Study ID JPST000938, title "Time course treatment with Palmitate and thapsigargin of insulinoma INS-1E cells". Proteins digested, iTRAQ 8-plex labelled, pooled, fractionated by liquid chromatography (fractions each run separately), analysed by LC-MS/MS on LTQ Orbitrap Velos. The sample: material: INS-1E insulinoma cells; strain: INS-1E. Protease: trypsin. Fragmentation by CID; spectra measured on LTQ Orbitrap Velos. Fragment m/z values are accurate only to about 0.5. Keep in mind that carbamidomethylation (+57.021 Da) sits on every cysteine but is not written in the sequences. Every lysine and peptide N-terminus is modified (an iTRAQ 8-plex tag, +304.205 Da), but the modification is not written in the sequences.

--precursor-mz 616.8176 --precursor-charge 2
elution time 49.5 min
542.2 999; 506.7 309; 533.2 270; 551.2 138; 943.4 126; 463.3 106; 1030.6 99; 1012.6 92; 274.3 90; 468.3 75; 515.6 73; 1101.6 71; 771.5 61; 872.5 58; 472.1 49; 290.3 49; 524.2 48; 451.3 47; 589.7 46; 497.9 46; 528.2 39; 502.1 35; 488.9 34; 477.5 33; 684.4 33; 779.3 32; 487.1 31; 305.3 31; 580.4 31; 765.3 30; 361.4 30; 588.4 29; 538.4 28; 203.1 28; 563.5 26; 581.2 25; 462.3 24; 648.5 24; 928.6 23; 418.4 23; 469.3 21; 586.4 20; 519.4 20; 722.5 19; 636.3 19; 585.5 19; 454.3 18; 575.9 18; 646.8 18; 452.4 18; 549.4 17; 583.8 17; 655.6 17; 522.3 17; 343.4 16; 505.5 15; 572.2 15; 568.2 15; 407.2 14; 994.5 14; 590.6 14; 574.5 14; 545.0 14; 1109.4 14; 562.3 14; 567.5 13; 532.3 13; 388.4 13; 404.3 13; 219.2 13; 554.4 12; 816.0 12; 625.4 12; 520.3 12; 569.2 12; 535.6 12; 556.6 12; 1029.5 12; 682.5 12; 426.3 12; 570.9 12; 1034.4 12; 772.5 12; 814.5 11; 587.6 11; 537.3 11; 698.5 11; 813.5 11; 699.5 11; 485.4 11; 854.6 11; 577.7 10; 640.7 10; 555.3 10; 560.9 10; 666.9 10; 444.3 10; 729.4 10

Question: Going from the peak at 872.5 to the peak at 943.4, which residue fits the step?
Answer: The gap equals 70.9 and corresponds to alanine (A), which has a residue mass of 71.0.

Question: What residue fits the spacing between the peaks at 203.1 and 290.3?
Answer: The spacing of 87.2 matches serine (S), whose residue mass is 87.0.

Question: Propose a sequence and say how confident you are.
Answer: YESSTASAL
Confidence in the match: very strong
Other contenders: none found

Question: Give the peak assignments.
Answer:
- y2, 203.1
- y3, 290.3
- y5, 462.3
- b1, 468.3
- b1 isotope, 469.3
- b2-NH3, 580.4
- b3, 684.4
- b4, 771.5
- b4 isotope, 772.5
- b5, 872.5
- b6, 943.4
- b7-H2O, 1012.6
- b7, 1030.6
- b8, 1101.6

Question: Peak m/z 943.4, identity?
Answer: What appears at m/z 943.4 is b6, namely the first 6 residues (YESSTA), charge 1+.

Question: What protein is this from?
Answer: Small ribosomal subunit protein uS15 (Rps13, P62278, Rattus norvegicus), residues 141 to 149 (other genes whose proteins hold it: 1).

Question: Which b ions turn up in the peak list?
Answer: b1, b3, b4, b5, b6, b7 and b8.